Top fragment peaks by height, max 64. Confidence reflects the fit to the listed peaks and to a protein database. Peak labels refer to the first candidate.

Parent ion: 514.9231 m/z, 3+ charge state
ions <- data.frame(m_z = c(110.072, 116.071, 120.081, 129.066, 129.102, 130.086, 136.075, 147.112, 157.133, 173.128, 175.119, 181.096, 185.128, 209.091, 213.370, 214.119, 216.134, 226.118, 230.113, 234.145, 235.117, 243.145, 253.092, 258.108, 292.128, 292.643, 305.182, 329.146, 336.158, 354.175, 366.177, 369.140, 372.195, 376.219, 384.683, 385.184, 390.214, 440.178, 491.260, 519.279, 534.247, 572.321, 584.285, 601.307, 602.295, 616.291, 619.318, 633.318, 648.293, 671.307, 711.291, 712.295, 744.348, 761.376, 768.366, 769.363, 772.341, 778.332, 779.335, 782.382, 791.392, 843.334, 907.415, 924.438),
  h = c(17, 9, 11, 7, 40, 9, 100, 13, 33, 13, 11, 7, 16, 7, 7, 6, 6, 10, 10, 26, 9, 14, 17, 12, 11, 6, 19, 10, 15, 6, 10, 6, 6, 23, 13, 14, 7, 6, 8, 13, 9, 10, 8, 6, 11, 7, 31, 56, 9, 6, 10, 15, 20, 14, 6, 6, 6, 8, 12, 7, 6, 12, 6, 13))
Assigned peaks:
147.112	y1
234.145	y2
305.182	y3
376.219	y4
519.279	y5
633.318	y6
761.376	y7
924.438	y8
385.184	y10(3+)
243.145	b2
390.214	b3
491.260	b4
619.318	b5
782.382	b6
129.102	y1-H2O
130.086	y1-NH3
216.134	y2-H2O
616.291	y6-NH3
744.348	y7-NH3
907.415	y8-NH3
226.118	b2-NH3
601.307	b5-H2O
602.295	b5-NH3
230.113	internal-TQ
258.108	internal-NE(me)
292.128	internal-QY
329.146	internal-NE(me)A
120.081	immonium F
136.075	immonium Y
Leading candidate: NKFTQYQNE(me)AASK
Match probability: 0.90
Modifications: methylation on E9
Chemical formula: C67H103N19O23
Monoisotopic mass: 1541.7474 Da
Precursor error: +0.0 ppm
Matched intensity: 60%
Backbone bonds with an ion: 11 of 12
Protein: Outer membrane protein (SAMN05192545_2729, A0ABY0URP3)
Observed mass: 1541.747 Da

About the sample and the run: The sample analysed here came from Maribacter sp. MAR_2009_72. Digestion protease: trypsin. The instrument in this experiment was Q Exactive HF; ions were fragmented by HCD.